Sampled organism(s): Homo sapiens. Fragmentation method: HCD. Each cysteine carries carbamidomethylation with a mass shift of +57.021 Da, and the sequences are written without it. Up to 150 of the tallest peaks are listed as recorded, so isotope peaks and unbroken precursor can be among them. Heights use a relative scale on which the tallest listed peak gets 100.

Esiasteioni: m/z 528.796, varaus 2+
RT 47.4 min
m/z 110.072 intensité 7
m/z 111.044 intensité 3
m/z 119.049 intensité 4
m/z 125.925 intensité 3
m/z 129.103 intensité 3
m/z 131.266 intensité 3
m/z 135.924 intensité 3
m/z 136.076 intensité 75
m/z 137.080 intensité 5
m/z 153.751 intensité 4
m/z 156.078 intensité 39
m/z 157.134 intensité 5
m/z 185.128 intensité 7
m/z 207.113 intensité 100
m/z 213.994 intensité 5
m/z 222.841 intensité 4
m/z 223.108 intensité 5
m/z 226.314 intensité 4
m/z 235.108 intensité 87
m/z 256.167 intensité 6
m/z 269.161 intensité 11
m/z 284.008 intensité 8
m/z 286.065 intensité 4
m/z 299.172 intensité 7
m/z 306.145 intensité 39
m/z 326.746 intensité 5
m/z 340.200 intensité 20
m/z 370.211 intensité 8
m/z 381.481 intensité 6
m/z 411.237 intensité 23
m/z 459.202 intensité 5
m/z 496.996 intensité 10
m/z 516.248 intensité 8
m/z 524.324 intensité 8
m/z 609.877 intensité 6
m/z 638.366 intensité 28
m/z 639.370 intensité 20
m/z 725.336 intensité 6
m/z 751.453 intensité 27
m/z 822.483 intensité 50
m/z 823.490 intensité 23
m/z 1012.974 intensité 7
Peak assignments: y1 +H (156.078) | y2 +L (269.161) | y3 +A (340.200) | y4 +A (411.237) | y5 +L (524.324) | y6 +N (638.366) | y7 +L (751.453) | y8 +A (822.483) | b2 +YA (235.108) | b3 +A (306.145) | b5-17 (516.248) | a2 (207.113) | internal-AL-28 (157.134) | internal-AL (185.128) | internal-AAL (256.167) | internal-ALN (299.172) | internal-AALN (370.211) | Imm-H (110.072) | Imm-Y (136.076) | Imm-Y iso1 (137.080) | y6 iso1 (639.370) | y8 iso1 (823.490)
Best match: YAALNLAALH (high)
Molecular formula: C49H77N13O13; Matched intensity: 86%; Backbone bonds with an ion: 8 of 9; Protein: Anaphase-promoting complex subunit 5 (ANAPC5, Q9UJX4); Protein positions: 302-311; Organism: Homo sapiens; Residues whose order the peaks leave open: Y1-A2